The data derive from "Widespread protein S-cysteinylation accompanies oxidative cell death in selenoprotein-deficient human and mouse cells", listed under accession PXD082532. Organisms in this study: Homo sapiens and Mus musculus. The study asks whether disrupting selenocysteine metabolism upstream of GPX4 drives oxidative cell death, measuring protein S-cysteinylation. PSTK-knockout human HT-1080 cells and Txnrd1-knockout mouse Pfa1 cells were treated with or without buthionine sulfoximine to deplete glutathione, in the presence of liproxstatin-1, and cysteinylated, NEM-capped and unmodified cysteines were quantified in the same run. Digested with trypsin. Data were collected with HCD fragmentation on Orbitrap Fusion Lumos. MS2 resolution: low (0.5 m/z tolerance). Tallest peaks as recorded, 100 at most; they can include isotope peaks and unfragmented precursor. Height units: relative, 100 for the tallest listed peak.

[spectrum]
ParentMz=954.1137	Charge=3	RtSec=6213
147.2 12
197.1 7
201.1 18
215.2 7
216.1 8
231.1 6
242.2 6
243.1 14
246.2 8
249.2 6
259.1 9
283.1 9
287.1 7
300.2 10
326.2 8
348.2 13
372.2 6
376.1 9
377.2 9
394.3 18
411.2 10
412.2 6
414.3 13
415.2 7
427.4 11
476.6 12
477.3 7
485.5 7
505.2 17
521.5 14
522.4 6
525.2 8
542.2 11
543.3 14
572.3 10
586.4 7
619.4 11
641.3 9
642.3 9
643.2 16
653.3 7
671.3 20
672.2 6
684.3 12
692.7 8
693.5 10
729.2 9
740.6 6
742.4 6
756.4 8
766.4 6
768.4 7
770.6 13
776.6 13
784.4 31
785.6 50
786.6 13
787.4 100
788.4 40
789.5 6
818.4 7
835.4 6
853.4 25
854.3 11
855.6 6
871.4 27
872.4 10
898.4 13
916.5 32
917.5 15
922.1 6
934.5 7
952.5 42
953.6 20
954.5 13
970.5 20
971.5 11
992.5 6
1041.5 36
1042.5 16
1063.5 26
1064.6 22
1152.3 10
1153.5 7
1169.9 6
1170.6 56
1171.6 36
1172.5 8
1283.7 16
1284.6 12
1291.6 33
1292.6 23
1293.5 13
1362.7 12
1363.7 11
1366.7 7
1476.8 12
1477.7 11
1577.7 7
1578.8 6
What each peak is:
- y1, 147.2
- y2, 246.2
- a2, 249.2
- b2-H2O, 259.1
- y3, 377.2
- y7++, 394.3
- b3, 414.3
- y4, 505.2
- b9++, 521.5
- b4-H2O, 525.2
- b4, 543.3
- y5, 619.4
- b11++, 642.3
- b5-H2O, 653.3
- b5, 671.3
- b5 isotope, 672.2
- b12++, 692.7
- a6, 756.4
- b6-H2O, 766.4
- b14-H2O++, 776.6
- b6, 784.4
- b14++, 785.6
- y7, 787.4
- y7 isotope, 788.4
- b7-H2O, 853.4
- b7-H2O isotope, 854.3
- b7, 871.4
- b7 isotope, 872.4
- y8-H2O, 898.4
- y8, 916.5
- y8 isotope, 917.5
- b8, 970.5
- b8 isotope, 971.5
- b9, 1041.5
- b9 isotope, 1042.5
- y9, 1063.5
- y9 isotope, 1064.6
- b10, 1170.6
- b10 isotope, 1171.6
- b11, 1283.7
- b11 isotope, 1284.6
- y10, 1291.6
- y11, 1362.7
- y11 isotope, 1363.7
- b12-H2O, 1366.7
- y12, 1476.8
- y12 isotope, 1477.7
- y13, 1577.7
- y13 isotope, 1578.8
Matches:
- (+42.01)-AYHEQLSVAEITNAC(+125.05)FEPANQMVK | 0.80